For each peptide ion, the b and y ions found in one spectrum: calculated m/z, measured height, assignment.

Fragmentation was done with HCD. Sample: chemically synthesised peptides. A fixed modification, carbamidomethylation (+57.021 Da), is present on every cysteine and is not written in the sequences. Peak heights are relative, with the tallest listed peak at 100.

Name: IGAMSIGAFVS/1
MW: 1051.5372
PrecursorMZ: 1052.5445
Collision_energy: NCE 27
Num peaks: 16
171.113 5 b2
205.118 4 y2
242.150 30 b3
352.187 7 y3
373.190 33 b4
460.222 78 b5
573.307 47 b6
593.329 44 y6
630.328 24 b7
680.361 22 y7
701.365 66 b8
811.402 8 y8
848.433 100 b9
882.439 4 y9
939.460 3 y10
947.502 74 b10

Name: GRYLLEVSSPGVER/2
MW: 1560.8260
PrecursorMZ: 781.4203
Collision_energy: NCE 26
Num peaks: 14
175.119 100 y1
214.130 29 b2
557.304 23 y5
644.336 16 y6
731.368 42 y7
732.404 49 b6
830.437 63 y8
831.472 30 b7
959.479 17 y9
1005.536 24 b9
1072.563 24 y10
1185.647 17 y11
1258.679 18 b12
1387.722 39 b13

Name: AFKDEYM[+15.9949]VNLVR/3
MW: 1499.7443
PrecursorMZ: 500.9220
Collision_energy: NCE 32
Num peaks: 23
175.119 24 y1
219.113 12 b2
274.187 16 y2
300.695 1 y5^2
347.208 1 b3
374.213 1 y6^2
377.674 3 b6^2
387.271 29 y3
451.192 4 b7^2
455.744 1 y7^2
462.235 5 b4
501.314 100 y4
591.277 13 b5
600.383 66 y5
641.827 15 y10^2
715.361 4 y11^2
747.418 7 y6
754.341 30 b6
901.376 7 b7
910.482 2 y7
1000.444 1 b8
1039.524 2 y8
1154.551 7 y9

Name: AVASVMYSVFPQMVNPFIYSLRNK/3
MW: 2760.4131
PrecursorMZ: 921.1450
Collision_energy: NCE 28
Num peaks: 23
171.113 27 b2
242.150 15 b3
329.182 19 b4
428.250 15 b5
559.291 6 b6
617.373 7 y5
626.346 6 y10^2
722.354 5 b7
780.436 18 y6
853.956 100 y14^2
927.490 76 y15^2
977.024 24 y16^2
1020.540 57 y17^2
1102.072 55 y18^2
1137.641 26 y9
1167.592 58 y19^2
1217.126 13 y20^2
1251.684 18 y10
1260.643 13 y21^2
1296.161 11 y22^2
1350.753 6 y11
1481.793 7 y12
1706.905 16 y14

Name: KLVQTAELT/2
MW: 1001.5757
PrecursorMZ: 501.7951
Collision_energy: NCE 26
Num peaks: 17
120.066 63 y1
233.150 28 y2
242.186 3 b2
285.684 1 b5^2
321.203 5 b6^2
341.255 8 b3
362.192 2 y3
385.724 9 b7^2
442.266 3 b8^2
469.313 5 b4
534.277 2 y5
570.361 5 b5
641.398 13 b6
662.336 2 y6
761.404 1 y7
770.441 100 b7
883.525 62 b8

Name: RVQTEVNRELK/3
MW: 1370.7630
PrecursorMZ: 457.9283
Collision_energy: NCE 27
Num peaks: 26
147.113 18 y1
192.621 1 b3^2
243.145 1 b4^2
256.177 3 b2
260.197 30 y2
273.174 1 y4^2
307.666 1 b5^2
330.195 2 y5^2
379.730 12 y6^2
384.235 8 b3
389.239 1 y3
444.251 2 y7^2
485.283 12 b4
492.273 9 b8^2
494.775 2 y8^2
545.341 2 y4
556.794 100 b9^2
558.804 1 y9^2
608.338 1 y10^2
613.336 51 b10^2
614.326 27 b5
659.383 11 y5
713.394 2 b6
758.452 8 y6
827.437 1 b7
887.495 1 y7

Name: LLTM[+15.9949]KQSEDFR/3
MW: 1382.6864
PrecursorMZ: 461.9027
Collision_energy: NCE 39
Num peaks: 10
175.119 39 y1
227.175 6 b2
322.187 100 y2
437.214 11 y3
455.225 11 y7^2
528.743 4 y8^2
579.266 5 y9^2
653.289 34 y5
781.348 36 y6
909.442 29 y7

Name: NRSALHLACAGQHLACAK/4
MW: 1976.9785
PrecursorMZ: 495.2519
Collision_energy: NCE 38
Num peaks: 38
147.113 12 y1
218.150 14 y2
271.151 4 b2
340.185 51 b6^2
350.184 8 y6^2
358.183 3 b3
378.181 17 y3
396.727 22 b7^2
429.220 19 b4
432.246 21 b8^2
442.724 2 y8^2
449.218 32 y4
472.902 5 b13^3
478.243 4 y9^2
479.568 1 y13^3
510.597 2 b14^3
512.261 16 b9^2
534.276 1 b15^3
542.305 100 b5
547.780 6 b10^2
558.258 6 y10^2
562.302 22 y5
576.291 9 b11^2
593.776 4 y11^2
640.320 14 b12^2
679.363 26 b6
699.361 13 y6
708.849 3 b13^2
718.848 1 y13^2
792.448 4 b7
827.419 2 y7
863.485 5 b8
884.441 7 y8
955.478 7 y9
1115.508 2 y10
1151.574 2 b11
1186.546 2 y11
1279.632 1 b12

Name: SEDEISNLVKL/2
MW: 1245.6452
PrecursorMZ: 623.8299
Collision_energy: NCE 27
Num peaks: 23
132.102 5 y1
217.082 85 b2
260.197 92 y2
332.109 36 b3
359.265 18 y3
393.758 1 y7^2
461.151 46 b4
472.349 8 y4
515.793 1 y9^2
558.283 2 b10^2
574.235 13 b5
580.314 1 y10^2
586.392 13 y5
661.268 3 b6
673.424 80 y6
775.310 4 b7
786.508 41 y7
888.395 15 b8
915.551 23 y8
987.463 17 b9
1030.578 100 y9
1115.558 1 b10
1159.620 1 y10

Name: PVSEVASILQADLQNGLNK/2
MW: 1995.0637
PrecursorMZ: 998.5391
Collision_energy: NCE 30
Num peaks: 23
147.113 7 y1
197.128 20 b2
261.156 17 y2
284.160 27 b3
413.203 68 b4
431.261 10 y4
512.271 47 b5
545.304 23 y5
583.309 37 b6
670.341 27 b7
673.363 15 y6
786.447 20 y7
896.509 10 b9
901.474 23 y8
972.511 37 y9
1024.567 5 b10
1100.569 45 y10
1213.654 100 y11
1326.738 42 y12
1413.770 51 y13
1484.807 48 y14
1583.875 15 y15
1799.950 6 y17

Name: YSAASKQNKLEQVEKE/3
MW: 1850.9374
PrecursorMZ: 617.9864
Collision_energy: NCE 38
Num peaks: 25
148.060 34 y1
251.103 46 b2
276.155 100 y2
322.140 14 b3
393.177 4 b4
405.198 31 y3
504.266 16 y4
546.296 4 b10^2
622.828 3 y10^2
632.325 11 y5
674.846 3 b12^2
686.875 10 y11^2
724.381 5 b13^2
730.391 14 y12^2
736.362 5 b7
761.368 20 y6
765.910 11 y13^2
801.428 15 y14^2
844.944 15 y15^2
850.405 4 b8
874.452 15 y7
1002.547 6 y8
1116.589 10 y9
1244.648 7 y10
1372.743 2 y11

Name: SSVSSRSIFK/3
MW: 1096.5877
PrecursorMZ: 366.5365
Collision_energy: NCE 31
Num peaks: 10
147.113 76 y1
175.071 37 b2
294.181 37 y2
369.219 4 y6^2
412.735 100 y7^2
462.269 47 y8^2
505.785 26 y9^2
604.305 9 b6
737.430 18 y6
824.462 91 y7